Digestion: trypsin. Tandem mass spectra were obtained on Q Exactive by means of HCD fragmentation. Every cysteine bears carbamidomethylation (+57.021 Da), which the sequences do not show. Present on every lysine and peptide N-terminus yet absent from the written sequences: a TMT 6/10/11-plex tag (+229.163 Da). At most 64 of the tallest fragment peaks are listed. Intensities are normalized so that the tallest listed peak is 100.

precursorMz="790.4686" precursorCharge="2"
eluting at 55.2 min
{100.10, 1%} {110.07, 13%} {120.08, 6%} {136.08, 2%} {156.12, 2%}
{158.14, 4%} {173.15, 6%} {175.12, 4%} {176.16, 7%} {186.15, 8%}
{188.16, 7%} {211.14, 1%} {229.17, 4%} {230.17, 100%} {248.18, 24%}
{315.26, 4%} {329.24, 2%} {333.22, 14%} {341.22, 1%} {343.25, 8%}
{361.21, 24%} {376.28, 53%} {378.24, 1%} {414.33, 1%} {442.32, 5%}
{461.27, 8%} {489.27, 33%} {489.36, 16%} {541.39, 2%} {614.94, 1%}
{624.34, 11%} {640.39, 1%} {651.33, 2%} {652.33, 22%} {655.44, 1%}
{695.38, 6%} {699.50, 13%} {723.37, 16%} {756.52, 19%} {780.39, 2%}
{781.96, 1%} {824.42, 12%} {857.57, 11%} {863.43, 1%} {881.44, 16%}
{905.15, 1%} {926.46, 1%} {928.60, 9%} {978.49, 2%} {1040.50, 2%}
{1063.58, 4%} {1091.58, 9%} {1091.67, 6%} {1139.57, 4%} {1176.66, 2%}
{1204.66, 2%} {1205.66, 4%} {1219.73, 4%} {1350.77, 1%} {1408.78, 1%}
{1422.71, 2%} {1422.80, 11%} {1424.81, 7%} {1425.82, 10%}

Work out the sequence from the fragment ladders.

Precursor m/z = 790.4686, charge = 2+, neutral mass = 1578.923 Da.

Series: y; read from: C-terminus; start: water plus a proton (19.018):
y1 376.28: +357.26 = K(+229.16)
y2 489.36: +113.08 = L/I
y4 699.50: +210.14 = a gap, perhaps L/I + P
y5 756.52: +57.02 = G
y6 857.57: +101.05 = T
y7 928.60: +71.03 = A
y8 1091.67: +163.07 = Y
y9 1219.73: +128.06 = Q
Between the last y ion and the whole peptide (MH+): 360.20 = M with the terminal +229.16

b-ion series, N-terminus onward, starting at 1.007 (a proton):
b1 361.21: +360.20 = M with the terminal +229.16
b2 489.27: +128.06 = Q
b3 652.33: +163.06 = Y
b4 723.37: +71.04 = A
b5 824.42: +101.05 = T
b6 881.44: +57.02 = G
b7 978.49: +97.05 = P
b8 1091.58: +113.09 = L/I
b9 1204.66: +113.08 = L/I
Between the last b ion and the whole peptide (MH+ - H2O): 357.26 = K(+229.16)

Calculated mass 1578.921 Da; matched peptide MQYATGPLLK. Caveat: nothing in these steps tells L from I.

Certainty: 0.99
Marked peaks: 136.08 [Y immonium], 211.14 [int. PL], 230.17 [whole tag], 333.22 [a(1)], 361.21 [b(1)], 376.28 [y(1)], 461.27 [a(2)], 489.27 [b(2)], 489.36 [y(2)], 624.34 [a(3)], 652.33 [b(3)], 695.38 [a(4)], 699.50 [y(4)], 723.37 [b(4)], 756.52 [y(5)], 781.96 [precursor-17^2], 824.42 [b(5)], 857.57 [y(6)], 863.43 [b(6)-18], 881.44 [b(6)], 928.60 [y(7)], 978.49 [b(7)], 1063.58 [a(8)], 1091.58 [b(8)], 1091.67 [y(8)], 1176.66 [a(9)], 1204.66 [b(9)], 1219.73 [y(9)]